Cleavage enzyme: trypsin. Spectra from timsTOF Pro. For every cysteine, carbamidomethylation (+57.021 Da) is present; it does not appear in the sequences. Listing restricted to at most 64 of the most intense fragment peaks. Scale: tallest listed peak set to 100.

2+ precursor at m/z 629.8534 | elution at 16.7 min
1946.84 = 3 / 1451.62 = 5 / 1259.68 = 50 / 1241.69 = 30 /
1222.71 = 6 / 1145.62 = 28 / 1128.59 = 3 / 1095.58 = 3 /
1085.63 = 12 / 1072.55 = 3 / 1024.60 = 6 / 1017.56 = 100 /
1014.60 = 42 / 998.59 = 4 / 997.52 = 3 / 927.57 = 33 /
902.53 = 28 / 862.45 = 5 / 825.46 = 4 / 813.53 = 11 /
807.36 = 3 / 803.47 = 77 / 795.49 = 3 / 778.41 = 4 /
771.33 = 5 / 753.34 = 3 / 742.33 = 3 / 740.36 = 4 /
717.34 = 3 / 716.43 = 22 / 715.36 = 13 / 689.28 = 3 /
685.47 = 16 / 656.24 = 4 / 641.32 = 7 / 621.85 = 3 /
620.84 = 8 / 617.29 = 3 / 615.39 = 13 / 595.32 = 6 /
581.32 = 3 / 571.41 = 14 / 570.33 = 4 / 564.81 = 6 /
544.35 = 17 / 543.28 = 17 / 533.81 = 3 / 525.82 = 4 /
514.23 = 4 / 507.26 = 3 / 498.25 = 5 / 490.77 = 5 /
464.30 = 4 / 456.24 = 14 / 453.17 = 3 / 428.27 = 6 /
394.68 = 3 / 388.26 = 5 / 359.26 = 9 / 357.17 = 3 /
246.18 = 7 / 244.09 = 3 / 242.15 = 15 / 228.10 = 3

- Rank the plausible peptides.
  LQDVSTAGVVAAK - high, 99%

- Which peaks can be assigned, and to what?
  {"b2+": 242.15, "b3+": 357.17, "y4+": 388.26, "b4+": 456.24, "b5+": 543.28, "y6+": 544.35, "y12-NH3++": 564.81, "y7+": 615.39, "p-H2O++": 620.84, "b7+": 715.36, "y8+": 716.43, "y9+": 803.47, "y10+": 902.53, "y11+": 1017.56, "b12-NH3+": 1095.58, "y12-NH3+": 1128.59, "y12+": 1145.62}
Another precursor seems to contribute: SSASNQNVLLVK, 2+, precursor 630.35. Ions: y6+ 685.47, y7+ 813.53, y8+ 927.57, y9+ 1014.60, y10+ 1085.63